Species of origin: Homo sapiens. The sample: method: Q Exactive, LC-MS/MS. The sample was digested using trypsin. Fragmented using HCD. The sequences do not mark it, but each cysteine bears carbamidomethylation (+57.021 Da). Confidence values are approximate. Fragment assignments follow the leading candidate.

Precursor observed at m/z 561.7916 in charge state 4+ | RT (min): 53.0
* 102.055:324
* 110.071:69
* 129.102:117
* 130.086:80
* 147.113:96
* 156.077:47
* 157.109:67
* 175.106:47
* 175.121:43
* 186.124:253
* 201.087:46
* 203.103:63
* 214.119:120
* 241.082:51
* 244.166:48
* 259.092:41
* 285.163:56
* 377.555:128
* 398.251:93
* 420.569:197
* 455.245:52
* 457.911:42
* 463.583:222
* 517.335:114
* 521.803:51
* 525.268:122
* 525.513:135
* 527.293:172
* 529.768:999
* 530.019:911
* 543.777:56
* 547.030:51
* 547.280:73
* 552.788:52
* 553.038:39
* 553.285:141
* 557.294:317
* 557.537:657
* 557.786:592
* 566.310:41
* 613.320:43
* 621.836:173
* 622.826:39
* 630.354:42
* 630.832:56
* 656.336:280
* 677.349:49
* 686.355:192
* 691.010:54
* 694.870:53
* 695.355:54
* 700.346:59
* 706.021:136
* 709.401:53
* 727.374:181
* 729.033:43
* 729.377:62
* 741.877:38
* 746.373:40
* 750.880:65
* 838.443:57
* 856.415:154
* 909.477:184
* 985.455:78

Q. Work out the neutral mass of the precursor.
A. Neutral mass: 2243.137 Da; formula: (m/z − 1.00728) × 4.

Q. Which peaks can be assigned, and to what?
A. 147.113 = y1 +K; 377.555 = y10^3+; 630.354 = y11^2+ +E; 420.569 = y11^3+; 694.870 = y12^2+ +E; 463.583 = y12^3+; 285.163 = b2 +RQ; 398.251 = b3 +L; 527.293 = b4 +E; 656.336 = b5 +E; 727.374 = b6 +A; 856.415 = b7 +E; 985.455 = b8 +E; 129.102 = y1-18; 130.086 = y1-17; 621.836 = y11-17^2+; 686.355 = y12-17^2+; 750.880 = y13-17^2+; 557.294 = precursor-18^4+; 557.537 = precursor-17^4+; 102.055 = imm. E; 557.786 = precursor-17^4+ 13C

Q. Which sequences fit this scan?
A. {"RQLEEAEEEATRANASRRK": "99%"}

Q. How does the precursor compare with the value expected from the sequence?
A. The calculated value is m/z 561.7914, and the resulting error is +0.3 ppm.